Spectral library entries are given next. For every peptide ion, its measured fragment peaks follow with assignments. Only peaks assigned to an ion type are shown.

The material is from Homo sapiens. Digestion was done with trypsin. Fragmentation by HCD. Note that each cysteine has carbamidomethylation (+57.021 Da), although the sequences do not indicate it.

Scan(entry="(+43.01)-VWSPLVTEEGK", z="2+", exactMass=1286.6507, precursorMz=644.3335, peak_mz=[115.09,129.10,143.08,147.11,159.09,183.15,204.13,211.14,246.12,274.12,329.16,416.19,436.74,471.25,563.27,662.34,669.34,775.42,872.47,959.50,1145.58], y=[44,11,26,9,100,18,5,19,6,10,36,7,29,6,21,13,4,7,82,42,23], assignment=["a1","y1-H2O","b1","y1","imm(W)","internal-PL-CO","y2","internal-PL","internal-WS-CO","internal-WS","b2","b3","y8^2+","y9-H2O^2+","y5","y6","internal-PLVTEE","y7","y8","y9","y10"])
Assignment confidence: 99%

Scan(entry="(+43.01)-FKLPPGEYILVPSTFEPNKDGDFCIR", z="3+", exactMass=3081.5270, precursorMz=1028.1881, peak_mz=[120.08,136.08,163.09,175.12,183.15,211.14,212.10,284.12,302.15,319.18,381.18,390.24,414.25,432.26,447.19,544.24,560.27,562.25,595.30,602.77,611.29,657.32,666.80,673.36,767.35,882.38,884.43,891.91,975.49,997.98,1010.47,1124.51,1221.57,1277.62,1326.15,1350.61,1497.68,1685.76,1764.80,1765.79,1782.81,1881.88,1994.97], y=[12,6,6,12,6,5,5,9,11,21,23,6,43,53,16,23,15,6,37,5,24,34,7,16,42,18,36,25,5,5,6,6,59,5,46,6,7,6,6,10,100,14,8], assignment=["imm(F)","imm(Y)","a1","y1","internal-LP-CO","internal-LP","internal-PN","internal-PGE","b2-NH3","b2","internal-PPGE","internal-YIL","b3-H2O","b3","internal-PGEY","internal-PPGEY","internal-PGEYI","internal-PSTFE","y4","y10-NH3^2+","y10^2+","internal-PPGEYI","y11-H2O^2+","internal-PGEYIL","y6","y7","y23^3+","y15^2+","b8","y17^2+","y8","y9","y10","y22^2+","y23^2+","y11","y12","y14","y15-H2O","y15-NH3","y15","y16","y17"])
Assignment confidence: 99%